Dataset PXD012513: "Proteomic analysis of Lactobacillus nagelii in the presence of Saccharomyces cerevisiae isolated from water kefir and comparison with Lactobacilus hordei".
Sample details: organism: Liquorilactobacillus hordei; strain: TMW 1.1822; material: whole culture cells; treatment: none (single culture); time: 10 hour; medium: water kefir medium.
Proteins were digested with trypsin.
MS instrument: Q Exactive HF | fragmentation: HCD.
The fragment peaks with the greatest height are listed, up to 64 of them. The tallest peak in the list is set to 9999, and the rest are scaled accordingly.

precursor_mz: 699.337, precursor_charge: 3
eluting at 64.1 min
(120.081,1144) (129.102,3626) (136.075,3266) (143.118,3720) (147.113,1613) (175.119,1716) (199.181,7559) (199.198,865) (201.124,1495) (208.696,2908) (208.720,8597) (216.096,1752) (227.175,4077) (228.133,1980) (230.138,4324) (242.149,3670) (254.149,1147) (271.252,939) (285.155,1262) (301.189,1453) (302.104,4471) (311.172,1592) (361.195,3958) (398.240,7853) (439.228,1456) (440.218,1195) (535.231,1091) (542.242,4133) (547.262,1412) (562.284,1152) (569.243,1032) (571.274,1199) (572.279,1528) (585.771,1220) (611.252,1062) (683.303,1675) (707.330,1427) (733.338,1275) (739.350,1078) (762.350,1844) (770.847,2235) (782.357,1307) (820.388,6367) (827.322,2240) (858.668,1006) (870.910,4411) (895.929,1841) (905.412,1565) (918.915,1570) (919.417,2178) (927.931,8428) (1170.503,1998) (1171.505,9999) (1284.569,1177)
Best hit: AGINTVQELTNKSEADM(+15.99)MK - 50% / AGINTVQELTNKSEADMM(+15.99)K - 50%
Same sequence; the site is what is uncertain.
Precursor neutral mass: 2094.989 Da
Annotated peaks (top candidate):
m/z 927.931: y16^2+
m/z 820.388: y14^2+
m/z 870.910: y15^2+
m/z 242.149: b3
m/z 129.102: y1-18
m/z 827.322: y7
m/z 770.847: y13^2+
m/z 919.417: y16-17^2+
m/z 1170.503: y10
m/z 762.350: y13-17^2+
m/z 895.929: y16-64^2+
m/z 147.113: y1
m/z 918.915: y16-18^2+
m/z 439.228: b5-18
m/z 285.155: internal GIN
m/z 585.771: y10^2+
m/z 440.218: b5-17
m/z 535.231: y9^2+
m/z 611.252: y5